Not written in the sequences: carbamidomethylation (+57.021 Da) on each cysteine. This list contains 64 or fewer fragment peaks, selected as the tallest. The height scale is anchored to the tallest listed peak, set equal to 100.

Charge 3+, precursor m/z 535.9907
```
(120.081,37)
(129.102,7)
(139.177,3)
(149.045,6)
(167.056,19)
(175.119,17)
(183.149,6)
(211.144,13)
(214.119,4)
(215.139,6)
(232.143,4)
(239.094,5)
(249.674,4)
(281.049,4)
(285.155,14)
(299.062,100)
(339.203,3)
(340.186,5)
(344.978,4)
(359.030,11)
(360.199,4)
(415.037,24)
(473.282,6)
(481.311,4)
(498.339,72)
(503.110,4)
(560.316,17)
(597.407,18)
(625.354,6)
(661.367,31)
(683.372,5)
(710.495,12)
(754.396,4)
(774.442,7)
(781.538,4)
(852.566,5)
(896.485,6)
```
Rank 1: LTAEPLEAALVPLLR
Conf.: near certain
Calculated mass: 1604.9501 Da; Precursor mass error: +0.1 ppm; From protein: Glycosyltransferase subfamily 4-like N-terminal domain-containing protein (MXAN_1033, Q1DDH9); Organism: Myxococcus xanthus; Neutral mass: 1604.950 Da; Order not fixed by the main ion series: L1-T2, A3-L6, P12-L14
Fragment assignments:
```
(120.081,37) = n/a
(129.102,7) = n/a
(139.177,3) = n/a
(149.045,6) = n/a
(167.056,19) = n/a
(175.119,17) = y1
(183.149,6) = n/a
(211.144,13) = n/a
(214.119,4) = n/a
(215.139,6) = b2
(232.143,4) = n/a
(239.094,5) = n/a
(249.674,4) = y4^2
(281.049,4) = n/a
(285.155,14) = n/a
(299.062,100) = n/a
(339.203,3) = n/a
(340.186,5) = int. EPL
(344.978,4) = n/a
(359.030,11) = n/a
(360.199,4) = n/a
(415.037,24) = n/a
(473.282,6) = n/a
(481.311,4) = y4-NH3
(498.339,72) = y4
(503.110,4) = n/a
(560.316,17) = n/a
(597.407,18) = y5
(625.354,6) = b6
(661.367,31) = n/a
(683.372,5) = n/a
(710.495,12) = y6
(754.396,4) = b7
(774.442,7) = n/a
(781.538,4) = y7
(852.566,5) = y8
(896.485,6) = b9
```

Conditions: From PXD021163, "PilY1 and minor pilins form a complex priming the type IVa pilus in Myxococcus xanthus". The sample is from Myxococcus xanthus DK 1622. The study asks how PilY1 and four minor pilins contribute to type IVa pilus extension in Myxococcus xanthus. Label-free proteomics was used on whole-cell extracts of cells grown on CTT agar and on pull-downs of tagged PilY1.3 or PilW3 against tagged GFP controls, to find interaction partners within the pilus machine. Protease: trypsin. Measured on Q Exactive.